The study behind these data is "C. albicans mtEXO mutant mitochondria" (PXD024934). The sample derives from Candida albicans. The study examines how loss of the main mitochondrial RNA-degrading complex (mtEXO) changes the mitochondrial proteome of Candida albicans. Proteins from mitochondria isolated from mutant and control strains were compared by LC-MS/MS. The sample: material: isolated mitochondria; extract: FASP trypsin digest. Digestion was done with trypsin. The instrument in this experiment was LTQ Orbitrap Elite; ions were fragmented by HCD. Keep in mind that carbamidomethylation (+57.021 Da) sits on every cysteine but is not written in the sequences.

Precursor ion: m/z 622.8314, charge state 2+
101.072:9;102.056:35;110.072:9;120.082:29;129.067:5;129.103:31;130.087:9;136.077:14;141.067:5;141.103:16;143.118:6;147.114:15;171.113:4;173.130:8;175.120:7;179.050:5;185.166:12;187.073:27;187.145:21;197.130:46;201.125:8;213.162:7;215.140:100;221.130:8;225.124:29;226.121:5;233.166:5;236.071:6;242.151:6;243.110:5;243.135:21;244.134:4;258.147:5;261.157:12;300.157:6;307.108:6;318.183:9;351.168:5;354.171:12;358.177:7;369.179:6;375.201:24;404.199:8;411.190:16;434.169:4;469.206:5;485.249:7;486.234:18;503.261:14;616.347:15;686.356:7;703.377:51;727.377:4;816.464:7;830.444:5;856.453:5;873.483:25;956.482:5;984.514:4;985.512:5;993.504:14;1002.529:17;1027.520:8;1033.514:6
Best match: ELEGLSLQNNK
Assignment confidence: 99%
Modified residues: none
Formula: C52H89N15O20
Mass error: +6.0 ppm
Explained intensity: 67%
Bond coverage: 9 of 10
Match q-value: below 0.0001
Species: Candida albicans
Observed mass: 1243.648 Da
Identified fragments: 101.072 immonium Q, 102.056 a1, 129.103 y1-H2O, 130.087 y1-NH3, 143.118 GL-CO internal, 147.114 y1, 171.113 GL internal, 173.130 LS-CO internal, 187.073 EG internal, 201.125 LS internal, 215.140 a2, 225.124 b2-H2O, 242.151 LQ internal, 243.110 QN internal, 243.135 b2, 244.134 y2-NH3, 258.147 GLS internal, 261.157 y2, 300.157 LEG internal, 354.171 b3-H2O, 358.177 y3-NH3, 375.201 y3, 411.190 b4-H2O, 485.249 y4-H2O, 486.234 y4-NH3, 503.261 y4, 616.347 y5, 686.356 y6-NH3, 703.377 y6, 816.464 y7, 856.453 y8-NH3, 873.483 y8, 984.514 b9, 985.512 b9 isotope, 1002.529 y9